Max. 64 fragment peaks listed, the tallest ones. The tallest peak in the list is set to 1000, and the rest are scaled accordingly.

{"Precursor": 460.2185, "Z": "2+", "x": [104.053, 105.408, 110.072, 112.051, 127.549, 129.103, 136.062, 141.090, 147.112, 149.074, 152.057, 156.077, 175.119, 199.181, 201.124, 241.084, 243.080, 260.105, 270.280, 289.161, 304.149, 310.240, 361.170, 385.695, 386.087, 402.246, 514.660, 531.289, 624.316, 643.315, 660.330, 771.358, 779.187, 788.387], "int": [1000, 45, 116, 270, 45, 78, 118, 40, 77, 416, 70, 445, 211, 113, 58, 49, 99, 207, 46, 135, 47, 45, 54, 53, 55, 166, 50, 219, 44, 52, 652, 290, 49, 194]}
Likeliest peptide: MQEEINR
P(correct): 0.99
Modifications: none | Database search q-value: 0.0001 | Neutral mass: 918.422 Da
Fragment assignments: imm(M) at 104.053, y5 at 660.330, y6-NH3 at 771.358, y4 at 531.289, y1 at 175.119, b2 at 260.105, y6 at 788.387, y3 at 402.246, y2 at 289.161, b2-NH3 at 243.080, y6-H2O++ at 385.695

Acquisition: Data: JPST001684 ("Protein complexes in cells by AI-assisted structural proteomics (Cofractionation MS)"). The sample was taken from Bacillus subtilis subsp. subtilis str. 168. Sample conditions: strain: 168. The sample was digested using trypsin. The peptides were measured on Q Exactive.